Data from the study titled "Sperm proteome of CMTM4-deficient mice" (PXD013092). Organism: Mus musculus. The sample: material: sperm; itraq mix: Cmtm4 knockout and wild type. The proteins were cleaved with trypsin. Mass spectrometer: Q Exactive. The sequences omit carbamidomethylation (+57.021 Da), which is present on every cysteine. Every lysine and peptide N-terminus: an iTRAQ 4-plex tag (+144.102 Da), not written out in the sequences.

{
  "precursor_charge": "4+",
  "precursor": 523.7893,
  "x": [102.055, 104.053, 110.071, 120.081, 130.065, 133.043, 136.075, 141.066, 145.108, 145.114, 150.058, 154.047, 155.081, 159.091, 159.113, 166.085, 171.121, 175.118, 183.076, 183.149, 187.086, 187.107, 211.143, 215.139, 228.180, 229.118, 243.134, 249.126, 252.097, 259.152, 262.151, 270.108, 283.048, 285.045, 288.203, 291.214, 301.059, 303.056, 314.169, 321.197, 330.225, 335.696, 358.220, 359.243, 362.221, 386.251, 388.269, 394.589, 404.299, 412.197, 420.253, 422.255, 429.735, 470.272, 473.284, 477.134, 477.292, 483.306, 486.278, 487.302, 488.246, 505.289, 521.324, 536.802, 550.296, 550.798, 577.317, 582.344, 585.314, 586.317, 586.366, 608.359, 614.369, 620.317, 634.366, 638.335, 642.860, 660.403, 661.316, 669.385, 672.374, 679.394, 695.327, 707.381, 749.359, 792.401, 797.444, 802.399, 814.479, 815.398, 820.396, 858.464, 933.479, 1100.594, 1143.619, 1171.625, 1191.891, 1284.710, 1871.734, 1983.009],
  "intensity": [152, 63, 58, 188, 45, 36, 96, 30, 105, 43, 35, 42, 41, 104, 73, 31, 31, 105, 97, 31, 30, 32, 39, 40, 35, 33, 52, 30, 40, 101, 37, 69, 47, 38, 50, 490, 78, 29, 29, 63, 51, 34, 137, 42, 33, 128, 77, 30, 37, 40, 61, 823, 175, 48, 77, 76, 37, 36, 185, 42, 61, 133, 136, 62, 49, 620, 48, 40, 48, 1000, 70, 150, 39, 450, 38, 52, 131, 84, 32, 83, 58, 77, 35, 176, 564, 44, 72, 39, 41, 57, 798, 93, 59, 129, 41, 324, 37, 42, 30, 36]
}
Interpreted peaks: y1 +K at 291.214, y2 +M at 422.255, y3 +V at 521.324, y4 +S at 608.359, y5 +A at 679.394, b2 +TI at 359.243, b6 at 858.464, b6++ at 429.735, b7++ +I at 486.278, b8 +E at 1100.594, b8++ at 550.798, b9 +A at 1171.625, b9++ at 586.317, b10 +I at 1284.710, b10++ at 642.860, b11++ +E at 707.381, b9-H2O++ at 577.317, int(SV-CO) at 159.113, int(SV) at 187.107, int(IE-CO) at 215.139, int(DI) at 229.118, int(IE) at 243.134, int(IEA) at 314.169, immonium E at 102.055, immonium M at 104.053, whole tag at 145.108
First choice: TIRPMDIEAIEASVMK
Confidence in the match: confident, 99%
Modifications: only the fixed ones | Formula: C85[13C]6H158N22[15N]2O27S2 | Calculated monoisotopic mass: 2091.1312 Da | Backbone bonds with an ion: 11 of 15 | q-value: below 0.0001 | Protein match: Pyruvate dehydrogenase E1 component subunit beta, mitochondrial (Pdhb, Q9D051) | Position in protein: 270-285 | Taxon: Mus musculus